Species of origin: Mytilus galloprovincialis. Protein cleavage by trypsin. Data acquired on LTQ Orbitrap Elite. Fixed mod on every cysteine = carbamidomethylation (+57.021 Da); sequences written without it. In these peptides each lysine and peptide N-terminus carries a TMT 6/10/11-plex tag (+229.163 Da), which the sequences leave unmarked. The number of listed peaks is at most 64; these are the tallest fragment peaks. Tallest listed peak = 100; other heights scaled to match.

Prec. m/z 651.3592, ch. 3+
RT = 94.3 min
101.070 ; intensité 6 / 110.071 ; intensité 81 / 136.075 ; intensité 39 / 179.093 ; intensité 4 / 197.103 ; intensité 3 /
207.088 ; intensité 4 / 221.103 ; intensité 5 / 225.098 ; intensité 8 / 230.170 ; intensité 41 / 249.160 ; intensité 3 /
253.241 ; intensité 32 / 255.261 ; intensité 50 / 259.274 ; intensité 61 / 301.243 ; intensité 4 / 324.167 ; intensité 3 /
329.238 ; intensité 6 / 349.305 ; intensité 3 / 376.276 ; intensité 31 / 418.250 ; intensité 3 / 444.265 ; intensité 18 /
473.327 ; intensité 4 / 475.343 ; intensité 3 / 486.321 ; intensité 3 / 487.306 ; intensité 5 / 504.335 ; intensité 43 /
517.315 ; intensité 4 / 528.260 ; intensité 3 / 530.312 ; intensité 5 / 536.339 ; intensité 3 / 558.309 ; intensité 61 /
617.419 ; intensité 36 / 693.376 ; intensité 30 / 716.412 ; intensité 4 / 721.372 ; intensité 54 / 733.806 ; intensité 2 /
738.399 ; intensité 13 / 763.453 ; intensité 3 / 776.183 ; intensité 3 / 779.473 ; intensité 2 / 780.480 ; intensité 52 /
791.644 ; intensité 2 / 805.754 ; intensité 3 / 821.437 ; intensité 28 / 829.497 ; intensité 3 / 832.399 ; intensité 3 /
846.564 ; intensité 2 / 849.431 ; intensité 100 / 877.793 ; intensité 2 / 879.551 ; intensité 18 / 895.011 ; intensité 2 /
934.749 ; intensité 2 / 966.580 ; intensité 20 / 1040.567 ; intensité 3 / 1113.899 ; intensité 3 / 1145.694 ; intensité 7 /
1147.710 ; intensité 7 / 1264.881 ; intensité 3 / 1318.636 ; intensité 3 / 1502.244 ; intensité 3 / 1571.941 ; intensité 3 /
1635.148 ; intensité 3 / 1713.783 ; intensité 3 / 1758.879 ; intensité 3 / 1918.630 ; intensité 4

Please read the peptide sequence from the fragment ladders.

Precursor at m/z 651.3592 and 3+, hence neutral mass 1951.056 Da.

y ladder, read from the C-terminal end, beginning with water plus a proton (19.018):
y1 376.276: +357.258 = K(+229.16)
y2 504.335: +128.059 = Q
y3 617.419: +113.084 = L/I
y4 780.480: +163.061 = Y
y5 879.551: +99.071 = V
y6 966.580: +87.029 = S
From the last y ion to the whole peptide (MH+): 985.48 = an unread stretch

b-ion series, N-terminus onward, starting at 1.007 (a proton):
b1 329.238: +328.231 = V with the terminal +229.16
b2 444.265: +115.027 = D
b3 558.309: +114.044 = N
b4 721.372: +163.063 = Y
b5 849.431: +128.059 = Q

Joining the ladders at b 849.431 and y 966.580: 137.06 = H

The matched sequence, VDNYQHSVYIQK, has a theoretical mass of 1951.057 Da. Caveat: nothing in these steps tells L from I.

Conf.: confident
Fragment assignments: immonium Q 101.070, immonium H 110.071, immonium Y 136.075, int(HS-CO) 197.103, int(HS-H2O) 207.088, int(HS) 225.098, whole tag 230.170, a1+ 301.243, int(HSV) 324.167, b1+ 329.238, y1+ 376.276, b2+ 444.265, y2-H2O+ 486.321, y2-NH3+ 487.306, y2+ 504.335, b7-H2O++ 528.260, a3+ 530.312, b3+ 558.309, y3+ 617.419, a4+ 693.376, b4+ 721.372, y4-NH3+ 763.453, y4+ 780.480, a5+ 821.437, b5-NH3+ 832.399, b5+ 849.431, y5+ 879.551, y6+ 966.580, b9-NH3+ 1318.636